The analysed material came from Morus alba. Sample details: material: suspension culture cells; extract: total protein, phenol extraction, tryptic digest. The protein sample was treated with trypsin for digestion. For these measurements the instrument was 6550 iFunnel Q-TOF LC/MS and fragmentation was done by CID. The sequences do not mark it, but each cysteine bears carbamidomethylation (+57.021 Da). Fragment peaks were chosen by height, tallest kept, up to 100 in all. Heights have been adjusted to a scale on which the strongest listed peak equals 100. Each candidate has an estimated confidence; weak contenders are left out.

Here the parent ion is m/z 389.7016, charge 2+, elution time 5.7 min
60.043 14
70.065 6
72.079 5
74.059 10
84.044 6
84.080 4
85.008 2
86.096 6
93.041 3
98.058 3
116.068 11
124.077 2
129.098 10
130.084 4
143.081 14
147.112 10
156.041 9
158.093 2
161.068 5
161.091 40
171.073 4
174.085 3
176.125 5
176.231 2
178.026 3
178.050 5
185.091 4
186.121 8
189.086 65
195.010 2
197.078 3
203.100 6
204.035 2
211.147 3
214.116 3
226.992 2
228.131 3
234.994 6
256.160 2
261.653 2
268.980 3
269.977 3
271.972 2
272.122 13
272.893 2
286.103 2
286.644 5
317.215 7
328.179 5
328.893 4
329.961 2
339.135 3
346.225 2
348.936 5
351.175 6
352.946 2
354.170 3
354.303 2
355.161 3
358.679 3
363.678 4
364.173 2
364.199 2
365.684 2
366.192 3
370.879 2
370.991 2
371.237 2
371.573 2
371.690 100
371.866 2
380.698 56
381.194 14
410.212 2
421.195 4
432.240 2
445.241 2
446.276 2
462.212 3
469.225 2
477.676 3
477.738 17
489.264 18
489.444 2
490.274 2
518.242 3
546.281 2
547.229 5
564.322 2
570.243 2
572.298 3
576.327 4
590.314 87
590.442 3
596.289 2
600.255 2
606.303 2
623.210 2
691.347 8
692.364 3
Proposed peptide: STTGDGLK 0.98
Elemental formula: C31H55N9O14 | Calculated mass: 777.3868 Da | Precursor mass error: +2.3 ppm | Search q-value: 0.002 | Precursor neutral mass: 777.389 Da | Residues whose order the peaks leave open: G6-L7
Fragment ions: 147.112 = y1 +K, 317.215 = y3 +GL, 432.240 = y4 +D, 489.264 = y5 +G, 590.314 = y6 +T, 691.347 = y7 +T, 189.086 = b2 +ST, 130.084 = y1-NH3, 572.298 = y6-H2O, 171.073 = b2-H2O, 272.122 = b3-H2O, 60.043 = a1, 161.091 = a2, 380.698 = precursor-H2O²⁺, 381.194 = precursor-NH3²⁺, 185.091 = int(TT-H2O), 203.100 = int(TT), 74.059 = immonium T, 84.080 = immonium K-NH3, 86.096 = immonium L/I